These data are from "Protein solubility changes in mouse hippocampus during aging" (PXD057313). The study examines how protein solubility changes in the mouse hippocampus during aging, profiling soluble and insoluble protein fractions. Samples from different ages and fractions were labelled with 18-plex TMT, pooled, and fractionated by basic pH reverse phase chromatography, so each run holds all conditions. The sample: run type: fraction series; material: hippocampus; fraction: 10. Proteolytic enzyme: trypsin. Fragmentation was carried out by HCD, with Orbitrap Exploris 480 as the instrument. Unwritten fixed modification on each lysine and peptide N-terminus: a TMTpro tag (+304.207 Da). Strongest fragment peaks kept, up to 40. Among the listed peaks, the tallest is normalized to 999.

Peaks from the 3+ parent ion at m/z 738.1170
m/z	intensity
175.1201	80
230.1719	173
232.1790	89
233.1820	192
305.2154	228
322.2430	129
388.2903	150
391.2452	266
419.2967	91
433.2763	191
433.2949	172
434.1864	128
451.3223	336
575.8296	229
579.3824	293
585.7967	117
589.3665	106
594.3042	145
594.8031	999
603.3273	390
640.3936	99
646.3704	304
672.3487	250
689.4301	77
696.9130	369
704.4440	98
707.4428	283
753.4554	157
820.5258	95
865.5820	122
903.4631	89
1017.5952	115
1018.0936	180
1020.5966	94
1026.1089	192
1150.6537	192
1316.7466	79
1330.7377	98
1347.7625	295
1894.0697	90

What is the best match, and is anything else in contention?
QKPGGTTNLQQK, confident

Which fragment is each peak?
451.3223: y1+ | 579.3824: y2+ | 707.4428: y3+ | 820.5258: y4+ | 1347.7625: y10+ | 433.2763: b1+ | 865.5820: b2+ | 433.2949: b2++ | 589.3665: b6++ | 696.9130: b8++ | 753.4554: b9++ | 689.4301: y3-H2O+ | 1330.7377: y10-NH3+ | 305.2154: cleaved tag